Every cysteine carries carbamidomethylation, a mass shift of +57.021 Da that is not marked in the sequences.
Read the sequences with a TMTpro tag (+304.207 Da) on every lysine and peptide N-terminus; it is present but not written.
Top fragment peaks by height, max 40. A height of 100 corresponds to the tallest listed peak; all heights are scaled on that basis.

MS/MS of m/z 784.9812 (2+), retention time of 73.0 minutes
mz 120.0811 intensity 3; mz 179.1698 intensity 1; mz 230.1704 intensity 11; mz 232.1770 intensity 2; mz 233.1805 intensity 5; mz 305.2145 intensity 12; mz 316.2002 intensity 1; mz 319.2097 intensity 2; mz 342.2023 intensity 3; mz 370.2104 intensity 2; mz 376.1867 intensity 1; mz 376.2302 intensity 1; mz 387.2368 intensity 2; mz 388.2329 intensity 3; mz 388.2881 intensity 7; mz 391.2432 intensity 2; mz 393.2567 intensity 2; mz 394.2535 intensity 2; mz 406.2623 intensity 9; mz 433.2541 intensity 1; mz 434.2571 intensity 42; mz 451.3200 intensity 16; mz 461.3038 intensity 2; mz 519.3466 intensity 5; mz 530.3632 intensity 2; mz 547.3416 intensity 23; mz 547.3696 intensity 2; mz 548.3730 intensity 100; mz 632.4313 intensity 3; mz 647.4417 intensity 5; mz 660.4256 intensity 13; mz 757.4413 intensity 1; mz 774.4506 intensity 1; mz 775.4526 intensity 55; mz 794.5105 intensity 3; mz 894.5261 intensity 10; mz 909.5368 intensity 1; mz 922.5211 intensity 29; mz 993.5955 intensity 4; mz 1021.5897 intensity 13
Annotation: y2+ at 548.3730, b4+ at 775.4526, b1+ at 434.2571, b5+ at 922.5211, b2+ at 547.3416, y1+ at 451.3200, b6+ at 1021.5897, b3+ at 660.4256, tag ion at 305.2145, a5+ at 894.5261, a1+ at 406.2623, a2+ at 519.3466, y3+ at 647.4417, a6+ at 993.5955, y4+ at 794.5105, Imm-F at 120.0811, internal LLD at 342.2023, a3+ at 632.4313, y2-H2O+ at 530.3632, internal LDF at 376.1867, y5+ at 909.5368, b4-H2O+ at 757.4413
Proposed sequence: ELLDFVPK [0.99]
Formula: C62[13C]14H123N11[15N]4O19 | Monoisotopic mass: 1567.9471 Da | Matched intensity: 88% | Bond coverage: 7 of 7 | Source protein: Ankyrin 1 (Ank1, A0A8I5ZJ94) | Taxon: Rattus norvegicus | Measured neutral mass: 1567.948 Da | Residues whose order the peaks leave open: none

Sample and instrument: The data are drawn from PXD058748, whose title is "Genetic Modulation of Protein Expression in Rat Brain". The origin of the sample is Rattus norvegicus. For digestion, trypsin was used. Fragmentation was carried out by HCD, with Orbitrap Fusion as the instrument.